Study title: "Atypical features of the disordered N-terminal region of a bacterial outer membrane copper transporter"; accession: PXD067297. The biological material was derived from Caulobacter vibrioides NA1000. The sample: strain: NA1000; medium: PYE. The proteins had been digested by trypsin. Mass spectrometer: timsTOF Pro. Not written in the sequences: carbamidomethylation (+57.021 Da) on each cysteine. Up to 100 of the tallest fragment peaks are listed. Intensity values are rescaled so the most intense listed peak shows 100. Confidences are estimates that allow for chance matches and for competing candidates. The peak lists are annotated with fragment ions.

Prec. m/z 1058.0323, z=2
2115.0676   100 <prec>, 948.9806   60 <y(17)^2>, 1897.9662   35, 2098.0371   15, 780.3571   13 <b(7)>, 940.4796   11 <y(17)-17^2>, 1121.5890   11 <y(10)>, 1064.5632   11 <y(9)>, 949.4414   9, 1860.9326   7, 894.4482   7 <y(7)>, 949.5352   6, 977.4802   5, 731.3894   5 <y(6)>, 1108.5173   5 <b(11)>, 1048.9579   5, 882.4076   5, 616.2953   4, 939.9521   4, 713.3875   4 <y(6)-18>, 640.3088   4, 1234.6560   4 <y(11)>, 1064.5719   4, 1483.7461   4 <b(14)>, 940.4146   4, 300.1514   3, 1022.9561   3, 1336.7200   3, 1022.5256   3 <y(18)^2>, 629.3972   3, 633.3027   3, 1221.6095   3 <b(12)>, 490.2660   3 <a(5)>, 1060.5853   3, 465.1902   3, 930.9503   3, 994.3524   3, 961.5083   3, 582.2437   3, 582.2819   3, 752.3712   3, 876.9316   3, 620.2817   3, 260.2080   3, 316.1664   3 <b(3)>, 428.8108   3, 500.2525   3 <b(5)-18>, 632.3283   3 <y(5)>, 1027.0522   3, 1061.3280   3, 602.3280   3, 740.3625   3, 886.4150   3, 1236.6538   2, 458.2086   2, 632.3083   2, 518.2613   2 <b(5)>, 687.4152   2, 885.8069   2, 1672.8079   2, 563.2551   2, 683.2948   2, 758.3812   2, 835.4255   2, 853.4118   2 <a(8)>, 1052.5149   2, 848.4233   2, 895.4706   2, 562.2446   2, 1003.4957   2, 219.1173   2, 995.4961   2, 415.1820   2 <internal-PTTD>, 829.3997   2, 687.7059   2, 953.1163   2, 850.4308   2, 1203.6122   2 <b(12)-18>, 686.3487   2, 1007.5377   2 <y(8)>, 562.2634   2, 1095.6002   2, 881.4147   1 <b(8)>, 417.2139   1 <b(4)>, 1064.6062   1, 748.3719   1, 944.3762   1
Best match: AFPTTDFTLGGLYVQDEIK (very strong)
Mods: none | Molecular formula: C98H147N21O31 | Calculated monoisotopic mass: 2114.0572 Da | Share of listed intensity explained: 54% | Cleavages seen: 13 of 18 | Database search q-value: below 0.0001 | Protein: TonB-dependent outer membrane channel HutA (hutA, A0A0H3CA06) | Measured neutral mass: 2114.050 Da